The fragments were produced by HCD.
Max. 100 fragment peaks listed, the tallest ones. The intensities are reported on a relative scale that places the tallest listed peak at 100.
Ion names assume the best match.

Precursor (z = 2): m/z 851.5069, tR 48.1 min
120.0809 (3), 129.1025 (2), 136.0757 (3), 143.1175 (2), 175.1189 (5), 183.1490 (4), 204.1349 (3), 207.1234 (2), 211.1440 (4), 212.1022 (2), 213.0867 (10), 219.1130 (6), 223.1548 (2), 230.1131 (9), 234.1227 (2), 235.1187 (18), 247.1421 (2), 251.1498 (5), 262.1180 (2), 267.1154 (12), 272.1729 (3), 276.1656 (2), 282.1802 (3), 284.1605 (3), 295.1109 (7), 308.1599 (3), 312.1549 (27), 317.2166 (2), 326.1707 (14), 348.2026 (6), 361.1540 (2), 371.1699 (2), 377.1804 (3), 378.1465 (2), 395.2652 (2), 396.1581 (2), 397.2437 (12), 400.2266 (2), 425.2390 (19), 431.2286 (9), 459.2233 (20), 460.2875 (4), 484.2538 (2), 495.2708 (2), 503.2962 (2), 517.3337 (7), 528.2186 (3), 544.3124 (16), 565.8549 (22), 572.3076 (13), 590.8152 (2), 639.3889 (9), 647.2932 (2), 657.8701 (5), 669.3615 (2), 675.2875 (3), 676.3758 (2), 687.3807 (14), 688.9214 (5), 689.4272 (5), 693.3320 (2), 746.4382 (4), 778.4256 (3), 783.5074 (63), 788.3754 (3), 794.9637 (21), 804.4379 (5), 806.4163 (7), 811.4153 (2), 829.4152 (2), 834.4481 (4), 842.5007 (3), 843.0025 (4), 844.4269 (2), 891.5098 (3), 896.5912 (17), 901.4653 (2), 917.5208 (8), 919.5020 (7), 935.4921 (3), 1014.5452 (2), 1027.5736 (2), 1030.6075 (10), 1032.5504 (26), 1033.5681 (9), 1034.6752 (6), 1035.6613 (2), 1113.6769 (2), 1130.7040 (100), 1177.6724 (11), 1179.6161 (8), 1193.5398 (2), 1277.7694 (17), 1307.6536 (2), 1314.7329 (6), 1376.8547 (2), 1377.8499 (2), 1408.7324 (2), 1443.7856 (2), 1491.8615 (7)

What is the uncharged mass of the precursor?
The value is 1700.999 Da, the product of (m/z − 1.00728) and 2.

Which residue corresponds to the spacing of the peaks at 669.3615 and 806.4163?
Observed difference: 137.0548. Matching residue: histidine (H). Residue mass: 137.0589.

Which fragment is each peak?
mz,ion
175.1189,y1
276.1656,y2
460.2875,y4
783.5074,y7
896.5912,y8
517.3337,y9++
1130.7040,y10
565.8549,y10++
1277.7694,y11
639.3889,y11++
688.9214,y12++
1491.8615,y13
746.4382,y13++
794.9637,y14++
211.1440,b2
326.1707,b3
425.2390,b4
572.3076,b5
669.3615,b6
806.4163,b7
919.5020,b8
1113.6769,y10-NH3
308.1599,b3-H2O
183.1490,a2
397.2437,a4
544.3124,a5
778.4256,a7
891.5098,a8
842.5007,parent-H2O++
207.1234,int. PH-CO
213.0867,int. PD
223.1548,int. HL-CO
235.1187,int. PH
247.1421,int. VF
251.1498,int. HL
312.1549,int. PDV
348.2026,int. PHL
395.2652,int. PLIA
459.2233,int. PDVF
495.2708,int. FPHL
693.3320,int. PDVFPH
120.0809,imm F
689.4272,y12++ isotope
843.0025,parent-H2O++ isotope

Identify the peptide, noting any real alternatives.
IPDVFPHLPLIAITR (99%)

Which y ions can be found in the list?
y1, y2, y4, y7, y8, y9, y10, y11, y12, y13 and y14.

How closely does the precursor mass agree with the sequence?
Since the calculated m/z is 851.5062, the error works out to +0.9 ppm.